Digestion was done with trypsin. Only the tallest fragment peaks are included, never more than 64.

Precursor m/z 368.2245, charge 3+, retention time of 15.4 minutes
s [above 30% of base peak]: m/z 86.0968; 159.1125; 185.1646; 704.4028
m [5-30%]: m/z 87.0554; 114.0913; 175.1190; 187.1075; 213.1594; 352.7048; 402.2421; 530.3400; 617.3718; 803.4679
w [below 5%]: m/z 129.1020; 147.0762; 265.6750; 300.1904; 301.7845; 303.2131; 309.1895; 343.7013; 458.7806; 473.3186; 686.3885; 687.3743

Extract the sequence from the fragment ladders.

The neutral mass calculated from the precursor m/z 368.2245 and charge 3+ is 1101.652 Da.

Series: y; read from: C-terminus; start: water plus a proton (19.018):
y1 175.1190: +156.1012 = R
y2 303.2131: +128.0941 = K
y4 473.3186: +170.1055 = possibly A + V, or G + L/I (order not shown)
y5 530.3400: +57.0214 = G
y6 617.3718: +87.0318 = S
y7 704.4028: +87.0310 = S
y8 803.4679: +99.0651 = V
Delta mass, final y ion to intact peptide (MH+): 299.19 = a gap, not read here

Stepping through the b ions from the N-terminus, beginning from a proton (1.007):
b2 187.1075: +186.1002 = possibly S + V (order not shown)
b3 300.1904: +113.0829 = L/I
b? 687.3743: +387.1839 = a gap, not read here
Interval from the last b ion to the full peptide (MH+ less H2O): 397.27 = a gap, not read here

Given the precursor mass, the b ion at 687.3743 and the y ion at 473.3186 break bonds that are 57.03 apart: G
Given the precursor mass, the b ion at 687.3743 and the y ion at 303.2131 break bonds that are 113.08 apart: L/I

Putting the steps together: <186.1002>LVSSGGLKR. This is not a full sequence. Any L could be I.

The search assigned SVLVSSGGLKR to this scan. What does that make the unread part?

186.1002 = SV (calculated 186.100)
Peptide mass: 1101.651 Da (calculated).

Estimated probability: 99%
Peak annotations: imm(L/I) = 86.0968; a2 = 159.1125; y1 = 175.1190; internal VL-CO = 185.1646; b2 = 187.1075; internal VL = 213.1594; y5++ = 265.6750; b3 = 300.1904; y2 = 303.2131; y6++ = 309.1895; y7-H2O++ = 343.7013; y7++ = 352.7048; y8++ = 402.2421; y9++ = 458.7806; y4 = 473.3186; y5 = 530.3400; y6 = 617.3718; y7-H2O = 686.3885; b8 = 687.3743; y7 = 704.4028; y8 = 803.4679